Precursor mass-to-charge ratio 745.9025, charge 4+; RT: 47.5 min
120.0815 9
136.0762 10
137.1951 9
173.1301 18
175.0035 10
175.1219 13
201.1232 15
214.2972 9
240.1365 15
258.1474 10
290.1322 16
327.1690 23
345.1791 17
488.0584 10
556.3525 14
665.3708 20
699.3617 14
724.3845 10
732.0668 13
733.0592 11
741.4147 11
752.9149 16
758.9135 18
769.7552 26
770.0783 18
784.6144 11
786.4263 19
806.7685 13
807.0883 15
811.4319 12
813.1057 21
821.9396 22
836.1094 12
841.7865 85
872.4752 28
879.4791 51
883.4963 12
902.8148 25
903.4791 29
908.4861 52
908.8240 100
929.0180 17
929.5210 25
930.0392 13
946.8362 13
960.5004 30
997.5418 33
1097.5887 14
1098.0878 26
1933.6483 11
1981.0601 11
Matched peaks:
175.12: y1
758.91: y14 2+
872.48: y16 2+
929.02: y17 2+
997.54: y18 2+
665.37: y18 3+
732.07: y20 3+
769.76: y21 3+
841.79: y23 3+
879.48: y24 3+
908.49: y25 3+
258.15: b3
345.18: b4
1097.59: b22 2+
883.50: y7-NH3
240.14: b3-H2O
327.17: b4-H2O
724.38: b14-NH3 2+
960.50: b19-NH3 2+
741.41: precursor-H2O 4+
173.13: internal SI-CO
201.12: internal SI
908.82: y25 3+ M+1
929.52: y17 2+ M+1
1098.09: b22 2+ M+1
Match: GSISISELAEHLNLANSTVSGIVDRLER (90%)
Precursor mass error: +6.2 ppm; Share of listed intensity explained: 65%; Backbone bonds with an ion: 11 of 27; Protein's organism: Acididesulfobacillus acetoxydans; Measured neutral mass: 2979.581 Da; Order not fixed by the main ion series: G1-I3, S6-E7, A9-E10, N13-L14, A15-I22, V23-E27

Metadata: Material from Acididesulfobacillus acetoxydans was analysed. Digestion of the proteins employed trypsin. MS/MS on Orbitrap Exploris 480, fragmentation by HCD.